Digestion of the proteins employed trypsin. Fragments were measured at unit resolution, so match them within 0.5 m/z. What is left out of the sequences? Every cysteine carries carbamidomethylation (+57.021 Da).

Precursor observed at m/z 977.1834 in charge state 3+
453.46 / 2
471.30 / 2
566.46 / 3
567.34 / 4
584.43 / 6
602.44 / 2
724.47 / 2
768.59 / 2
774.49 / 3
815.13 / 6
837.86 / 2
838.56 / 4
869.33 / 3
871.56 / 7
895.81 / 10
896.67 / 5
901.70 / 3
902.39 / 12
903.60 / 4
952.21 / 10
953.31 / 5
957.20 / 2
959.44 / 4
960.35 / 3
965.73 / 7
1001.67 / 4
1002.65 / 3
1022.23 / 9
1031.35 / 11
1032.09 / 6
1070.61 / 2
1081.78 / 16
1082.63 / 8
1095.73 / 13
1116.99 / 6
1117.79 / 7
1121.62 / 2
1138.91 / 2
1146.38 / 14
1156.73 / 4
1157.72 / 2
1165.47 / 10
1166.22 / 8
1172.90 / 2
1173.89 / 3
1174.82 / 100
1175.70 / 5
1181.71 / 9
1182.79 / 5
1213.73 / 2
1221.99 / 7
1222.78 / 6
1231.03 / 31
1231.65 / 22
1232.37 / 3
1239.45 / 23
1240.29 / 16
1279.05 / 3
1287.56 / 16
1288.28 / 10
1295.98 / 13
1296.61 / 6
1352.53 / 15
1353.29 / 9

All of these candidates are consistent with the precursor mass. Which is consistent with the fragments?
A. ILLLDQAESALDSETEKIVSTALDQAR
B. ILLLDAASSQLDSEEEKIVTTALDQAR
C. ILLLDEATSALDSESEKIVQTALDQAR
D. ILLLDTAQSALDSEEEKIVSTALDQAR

Result: C, ILLLDEATSALDSESEKIVQTALDQAR. Series b and y, matched ions: 12 for A, 11 for B, 18 for C and 14 for D.

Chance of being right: 99%
Assignments:
453.46 → b4
471.30 → y4-H2O
602.44 → y5
768.59 → b7
774.49 → y7
837.86 → y15^2
902.39 → y8
952.21 → y17^2
1001.67 → y9
1022.23 → y19-H2O^2
1031.35 → y19^2
1081.78 → y20^2
1116.99 → y21^2
1181.71 → y22^2
1239.45 → y23^2
1295.98 → y24^2
1352.53 → y25^2